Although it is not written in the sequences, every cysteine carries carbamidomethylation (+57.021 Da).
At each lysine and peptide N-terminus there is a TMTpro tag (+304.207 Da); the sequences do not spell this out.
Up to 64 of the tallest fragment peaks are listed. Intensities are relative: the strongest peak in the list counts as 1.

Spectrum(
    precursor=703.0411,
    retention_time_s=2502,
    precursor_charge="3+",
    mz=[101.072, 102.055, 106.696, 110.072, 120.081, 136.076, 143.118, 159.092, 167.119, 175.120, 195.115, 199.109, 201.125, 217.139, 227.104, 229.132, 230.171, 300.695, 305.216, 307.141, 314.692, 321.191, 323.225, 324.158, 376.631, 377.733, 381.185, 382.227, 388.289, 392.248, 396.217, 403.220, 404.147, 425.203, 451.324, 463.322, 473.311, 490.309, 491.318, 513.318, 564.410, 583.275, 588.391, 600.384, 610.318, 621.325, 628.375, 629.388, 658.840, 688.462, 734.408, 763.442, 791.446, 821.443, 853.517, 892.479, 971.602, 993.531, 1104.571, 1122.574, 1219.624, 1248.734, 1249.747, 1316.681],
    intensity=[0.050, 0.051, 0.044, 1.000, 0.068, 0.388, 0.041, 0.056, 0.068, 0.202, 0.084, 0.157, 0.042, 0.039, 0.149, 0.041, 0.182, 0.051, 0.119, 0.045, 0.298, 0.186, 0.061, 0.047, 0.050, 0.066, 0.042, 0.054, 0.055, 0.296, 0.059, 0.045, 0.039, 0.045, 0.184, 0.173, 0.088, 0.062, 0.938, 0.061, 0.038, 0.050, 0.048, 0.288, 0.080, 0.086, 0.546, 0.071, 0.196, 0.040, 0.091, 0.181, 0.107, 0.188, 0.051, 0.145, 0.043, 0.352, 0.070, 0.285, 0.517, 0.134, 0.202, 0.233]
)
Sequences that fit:
1) SVHYPPETASIMLMAR	very strong, 99%
Molecular formula: C87[13C]7H152N22[15N]2O26S2; Precursor mass error: +4.2 ppm; Share of listed intensity explained: 78%; Backbone bonds with an ion: 12 of 15; Protein: Protein-lysine N-trimethyltransferase SMYD5 (Smyd5, Q3TYX3); Residues: 156-171; Precursor neutral mass: 2106.101 Da; Order not shown by the fragments: M12-A15
Fragment annotation: {"102.055": "immonium E", "110.072": "immonium H", "136.076": "immonium Y", "167.119": "internal PP-CO", "175.120": "y1", "195.115": "internal PP", "199.109": "internal PE-CO", "201.125": "internal SI", "227.104": "internal PE", "229.132": "y2-NH3", "305.216": "whole tag", "314.692": "b3 2+", "324.158": "internal PPE", "392.248": "b1", "425.203": "internal PPET", "463.322": "a2", "473.311": "b2-H2O", "491.318": "b2", "583.275": "internal PPETAS", "600.384": "a3", "610.318": "y11 2+", "621.325": "y5", "628.375": "b3", "658.840": "y12 2+", "734.408": "y6", "763.442": "a4", "791.446": "b4", "821.443": "y7", "892.479": "y8", "993.531": "y9", "1104.571": "y10-H2O", "1122.574": "y10", "1219.624": "y11", "1316.681": "y12"}

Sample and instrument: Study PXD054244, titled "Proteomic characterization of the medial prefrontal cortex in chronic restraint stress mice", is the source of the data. The analysed material came from Mus musculus. Sample conditions: material: medial prefrontal cortex. The digest was prepared with trypsin. Note that the instrument was Orbitrap Fusion Lumos.